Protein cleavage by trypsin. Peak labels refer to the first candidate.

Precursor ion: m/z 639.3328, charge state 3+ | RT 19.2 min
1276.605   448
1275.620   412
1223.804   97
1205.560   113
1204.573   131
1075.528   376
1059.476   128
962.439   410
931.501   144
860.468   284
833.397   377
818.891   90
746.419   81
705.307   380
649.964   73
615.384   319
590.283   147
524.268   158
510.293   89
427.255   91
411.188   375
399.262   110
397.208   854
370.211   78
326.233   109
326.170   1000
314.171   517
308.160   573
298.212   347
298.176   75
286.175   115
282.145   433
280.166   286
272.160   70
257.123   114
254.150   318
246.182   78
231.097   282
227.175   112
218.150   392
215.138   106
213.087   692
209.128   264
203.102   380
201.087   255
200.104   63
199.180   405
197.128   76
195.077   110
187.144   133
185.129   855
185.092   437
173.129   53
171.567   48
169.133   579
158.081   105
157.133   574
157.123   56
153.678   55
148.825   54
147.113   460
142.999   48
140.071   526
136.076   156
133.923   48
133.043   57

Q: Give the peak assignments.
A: y1 +K at 147.113; y2 +A at 218.150; y5 +NEE at 590.283; y6 +D at 705.307; y7 +K at 833.397; y8 +E at 962.439; y9 +I at 1075.528; y10 +E at 1204.573; y11 +A at 1275.620; b2 +ET at 231.097; b2-H2O at 213.087; b3-H2O at 326.170; b4-H2O at 397.208; b5-H2O at 510.293; a2 at 203.102; internal TLA at 286.175; internal LAL at 298.212; internal IAE at 314.171; internal TLAL at 399.262; internal LIAE at 427.255; y10 iso1 at 1205.560; y11 iso1 at 1276.605

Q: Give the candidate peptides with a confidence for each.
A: ETLALIAEIEKDNEEAK [high, 99%]

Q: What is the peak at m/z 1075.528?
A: The annotation at m/z 1075.528 is y9, which stands for the last 9 residues (IEKDNEEAK), charge 1+.

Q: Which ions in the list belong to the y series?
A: y1, y2, y5, y6, y7, y8, y9, y10 and y11.

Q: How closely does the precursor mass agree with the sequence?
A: Computed m/z 639.3335, giving -1.1 ppm error.